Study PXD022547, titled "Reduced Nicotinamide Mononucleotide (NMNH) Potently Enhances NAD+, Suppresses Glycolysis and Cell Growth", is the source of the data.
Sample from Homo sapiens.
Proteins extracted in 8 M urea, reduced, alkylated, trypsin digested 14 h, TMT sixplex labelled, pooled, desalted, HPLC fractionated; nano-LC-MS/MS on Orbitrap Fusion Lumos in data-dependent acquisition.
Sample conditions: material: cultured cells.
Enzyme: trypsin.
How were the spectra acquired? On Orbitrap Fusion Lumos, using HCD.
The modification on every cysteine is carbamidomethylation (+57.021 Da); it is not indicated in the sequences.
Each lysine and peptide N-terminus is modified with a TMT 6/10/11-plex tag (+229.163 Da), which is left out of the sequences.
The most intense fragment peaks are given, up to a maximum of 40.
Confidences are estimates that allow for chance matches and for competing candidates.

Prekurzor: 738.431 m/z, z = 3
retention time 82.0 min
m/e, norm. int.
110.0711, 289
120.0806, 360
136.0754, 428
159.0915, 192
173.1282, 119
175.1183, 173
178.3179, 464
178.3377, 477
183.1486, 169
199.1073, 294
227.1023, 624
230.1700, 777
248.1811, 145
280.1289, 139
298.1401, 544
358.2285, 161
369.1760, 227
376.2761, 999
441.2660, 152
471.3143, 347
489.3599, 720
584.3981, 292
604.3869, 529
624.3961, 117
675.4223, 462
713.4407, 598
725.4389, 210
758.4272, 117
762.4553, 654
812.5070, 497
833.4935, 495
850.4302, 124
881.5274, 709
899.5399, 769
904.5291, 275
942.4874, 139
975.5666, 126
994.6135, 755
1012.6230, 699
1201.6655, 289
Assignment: QIIEVSLPEAAASADLK [0.99]
Theoretical neutral mass: 2212.2720 Da; Share of listed intensity explained: 77%; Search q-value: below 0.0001; Species: Homo sapiens
Peak assignments:
| m/z | ion |
|---|---|
| 199.1073 | int(PE-CO) |
| 227.1023 | int(PE) |
| 230.1700 | tag ion |
| 280.1289 | int(PEA-H2O) |
| 298.1401 | int(PEA) |
| 358.2285 | b(1)+ |
| 369.1760 | int(PEAA) |
| 376.2761 | y(1)+ |
| 471.3143 | b(2)+ |
| 489.3599 | y(2)+ |
| 584.3981 | b(3)+ |
| 604.3869 | y(3)+ |
| 675.4223 | y(4)+ |
| 713.4407 | b(4)+ |
| 762.4553 | y(5)+ |
| 812.5070 | b(5)+ |
| 833.4935 | y(6)+ |
| 881.5274 | b(6)-H2O+ |
| 899.5399 | b(6)+ |
| 904.5291 | y(7)+ |
| 975.5666 | y(8)+ |
| 994.6135 | b(7)-H2O+ |
| 1012.6230 | b(7)+ |
| 1201.6655 | y(10)+ |